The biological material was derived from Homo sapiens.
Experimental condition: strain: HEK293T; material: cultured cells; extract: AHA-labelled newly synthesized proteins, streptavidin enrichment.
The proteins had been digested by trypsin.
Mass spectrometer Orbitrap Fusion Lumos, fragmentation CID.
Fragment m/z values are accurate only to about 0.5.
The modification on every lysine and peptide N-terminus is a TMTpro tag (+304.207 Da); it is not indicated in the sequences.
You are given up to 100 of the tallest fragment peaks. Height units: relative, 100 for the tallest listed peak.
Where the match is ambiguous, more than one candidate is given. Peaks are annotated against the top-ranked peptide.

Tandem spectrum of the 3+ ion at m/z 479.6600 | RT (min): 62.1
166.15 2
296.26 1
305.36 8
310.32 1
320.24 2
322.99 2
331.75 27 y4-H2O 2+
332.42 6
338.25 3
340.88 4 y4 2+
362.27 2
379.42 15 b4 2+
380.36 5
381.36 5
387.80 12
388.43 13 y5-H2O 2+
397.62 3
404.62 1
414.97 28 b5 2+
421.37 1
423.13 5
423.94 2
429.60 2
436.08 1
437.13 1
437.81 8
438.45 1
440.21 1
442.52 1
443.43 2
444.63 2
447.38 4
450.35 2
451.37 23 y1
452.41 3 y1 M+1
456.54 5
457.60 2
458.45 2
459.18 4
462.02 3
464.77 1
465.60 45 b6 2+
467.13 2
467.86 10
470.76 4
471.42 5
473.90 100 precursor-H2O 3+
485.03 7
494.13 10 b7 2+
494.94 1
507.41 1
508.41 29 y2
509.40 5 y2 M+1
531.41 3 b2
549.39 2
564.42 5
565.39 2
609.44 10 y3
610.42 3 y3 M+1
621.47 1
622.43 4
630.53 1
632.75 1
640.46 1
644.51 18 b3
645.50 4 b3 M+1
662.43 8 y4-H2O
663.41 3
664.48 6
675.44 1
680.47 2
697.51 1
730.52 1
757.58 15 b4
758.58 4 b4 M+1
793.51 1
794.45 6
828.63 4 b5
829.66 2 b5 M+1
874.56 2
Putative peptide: LLLIATGK, 0.99
PTMs: only the fixed ones
Formula: C55[13C]14H123N11[15N]4O16
Theoretical neutral mass: 1435.9623 Da
Error: -2.9 ppm
Explained intensity: 68%
Bond coverage: 6 of 7
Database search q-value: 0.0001
Protein's organism: Homo sapiens
Order taken from the database: L1-L2